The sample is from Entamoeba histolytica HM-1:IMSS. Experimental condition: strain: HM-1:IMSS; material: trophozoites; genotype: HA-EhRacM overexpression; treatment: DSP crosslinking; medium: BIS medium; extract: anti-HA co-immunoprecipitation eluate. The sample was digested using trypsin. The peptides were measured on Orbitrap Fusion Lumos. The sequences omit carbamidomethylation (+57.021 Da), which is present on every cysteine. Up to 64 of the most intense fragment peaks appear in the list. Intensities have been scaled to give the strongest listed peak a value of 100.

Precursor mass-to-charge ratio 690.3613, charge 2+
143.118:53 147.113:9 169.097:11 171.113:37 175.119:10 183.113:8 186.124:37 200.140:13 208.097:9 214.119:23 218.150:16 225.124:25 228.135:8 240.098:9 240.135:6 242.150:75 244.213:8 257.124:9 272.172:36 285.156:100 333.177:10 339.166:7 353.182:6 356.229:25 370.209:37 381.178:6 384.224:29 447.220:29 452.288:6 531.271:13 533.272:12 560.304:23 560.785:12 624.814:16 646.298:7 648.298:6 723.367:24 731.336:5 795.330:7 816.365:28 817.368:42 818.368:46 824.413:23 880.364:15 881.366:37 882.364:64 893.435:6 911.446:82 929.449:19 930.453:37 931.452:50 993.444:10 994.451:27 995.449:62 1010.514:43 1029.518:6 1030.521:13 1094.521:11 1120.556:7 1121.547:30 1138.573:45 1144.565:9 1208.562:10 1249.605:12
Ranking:
1. LQQVSTYLNDAK, probability 99%
Modified residues: none; Calculated mass: 1378.7092 Da; Precursor mass error: -0.9 ppm; Explained intensity: 37%; Backbone bonds with an ion: 10 of 11; Species: Entamoeba histolytica; Precursor neutral mass: 1378.708 Da; Order not fixed by the main ion series: L1-Q2
Identified fragments:
147.113: y_1
200.140: y_2-H2O
218.150: y_2
225.124: b_2-NH3
242.150: b_2
333.177: y_3
353.182: b_3-NH3
370.209: b_3
447.220: y_4
560.304: y_5
560.785: y_10-H2O++
624.814: y_11-H2O++
723.367: y_6
824.413: y_7
893.435: y_8-H2O
911.446: y_8
1010.514: y_9
1030.521: b_9-NH3
1120.556: y_10-H2O
1121.547: y_10-NH3
1138.573: y_10
1144.565: b_10-H2O
1249.605: y_11-NH3
Another precursor seems to contribute: GINVISM[Oxidation]DCVPR [z=2] - b_2 171.113, y_1 175.119, y_2 272.172, b_3 285.156, b_4 384.224, y_4 531.271, y_5 646.298, y_7 880.364, y_8 993.444